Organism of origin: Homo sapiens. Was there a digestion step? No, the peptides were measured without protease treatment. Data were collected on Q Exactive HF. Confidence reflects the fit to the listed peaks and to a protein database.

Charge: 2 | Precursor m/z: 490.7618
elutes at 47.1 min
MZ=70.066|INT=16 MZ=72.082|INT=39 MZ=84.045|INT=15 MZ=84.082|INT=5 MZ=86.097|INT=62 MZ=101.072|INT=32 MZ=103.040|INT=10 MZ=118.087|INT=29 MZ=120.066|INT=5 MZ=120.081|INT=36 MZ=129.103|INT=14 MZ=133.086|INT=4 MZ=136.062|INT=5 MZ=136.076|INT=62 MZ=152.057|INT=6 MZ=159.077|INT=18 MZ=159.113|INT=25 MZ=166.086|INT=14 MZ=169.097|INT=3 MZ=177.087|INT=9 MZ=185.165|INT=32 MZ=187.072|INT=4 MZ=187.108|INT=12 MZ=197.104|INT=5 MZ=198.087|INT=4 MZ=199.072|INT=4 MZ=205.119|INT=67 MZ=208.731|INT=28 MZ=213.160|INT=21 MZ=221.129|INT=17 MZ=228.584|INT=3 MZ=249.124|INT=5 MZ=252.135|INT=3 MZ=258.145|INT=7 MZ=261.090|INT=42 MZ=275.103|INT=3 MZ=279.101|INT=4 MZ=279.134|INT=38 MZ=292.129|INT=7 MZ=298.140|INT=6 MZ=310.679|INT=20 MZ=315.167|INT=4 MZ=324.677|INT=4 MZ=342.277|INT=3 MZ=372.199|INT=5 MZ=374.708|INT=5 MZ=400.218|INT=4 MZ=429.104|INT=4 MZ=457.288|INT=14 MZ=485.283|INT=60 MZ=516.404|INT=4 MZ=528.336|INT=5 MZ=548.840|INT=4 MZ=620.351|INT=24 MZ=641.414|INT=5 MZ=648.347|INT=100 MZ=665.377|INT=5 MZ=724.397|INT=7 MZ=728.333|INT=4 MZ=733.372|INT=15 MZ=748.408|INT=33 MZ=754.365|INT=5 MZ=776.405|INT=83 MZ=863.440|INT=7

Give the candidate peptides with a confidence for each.
GRASIYQSV
Posterior probability: 98%

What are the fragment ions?
immonium V: 72.082
immonium Q-NH3: 84.045
immonium L/I: 86.097
immonium Q: 101.072
y1: 118.087
immonium Y: 136.076
int AS: 159.077
y2-H2O: 187.108
b2-NH3: 197.104
y2: 205.119
int YQ: 292.129
y3-H2O: 315.167
b6 2+: 324.677
b4: 372.199
a5: 457.288
b5: 485.283
a6: 620.351
b6: 648.347
a7: 748.408
b7: 776.405
b8: 863.440